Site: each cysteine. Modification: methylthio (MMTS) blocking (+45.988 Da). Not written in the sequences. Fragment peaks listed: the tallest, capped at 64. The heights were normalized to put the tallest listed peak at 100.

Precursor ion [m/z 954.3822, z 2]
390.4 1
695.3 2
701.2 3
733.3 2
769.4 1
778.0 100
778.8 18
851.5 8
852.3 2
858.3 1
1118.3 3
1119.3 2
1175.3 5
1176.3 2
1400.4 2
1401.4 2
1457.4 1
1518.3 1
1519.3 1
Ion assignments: y7 (695.3), y8 +Y (858.3), y10 +PY (1118.3), y11 +G (1175.3), y13 +PQ (1400.4), y13^2 (701.2), y15^2 +PG (778.0), y16^2 +F (851.5), y10+i (1119.3), y11+i (1176.3)
Best hit: CGFPGPQGPYYCGVGADK, 0.99
PTMs: only the fixed ones
Theoretical neutral mass: 1906.7511 Da
Error: -0.6 ppm
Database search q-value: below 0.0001
Residues the ladder does not order: C1-G2, P4-G5, P6-Q7, P9-Y10, C12-K18

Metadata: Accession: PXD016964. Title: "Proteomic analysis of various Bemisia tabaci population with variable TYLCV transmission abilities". Source species: Bemisia tabaci. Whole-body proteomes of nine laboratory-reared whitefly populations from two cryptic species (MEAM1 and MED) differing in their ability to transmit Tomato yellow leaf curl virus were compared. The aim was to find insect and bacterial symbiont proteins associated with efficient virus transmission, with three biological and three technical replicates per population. Peptides were produced with trypsin as the protease. The peptides were measured on LTQ Orbitrap Velos. Fragment masses are of low resolution, good to about 0.5 m/z.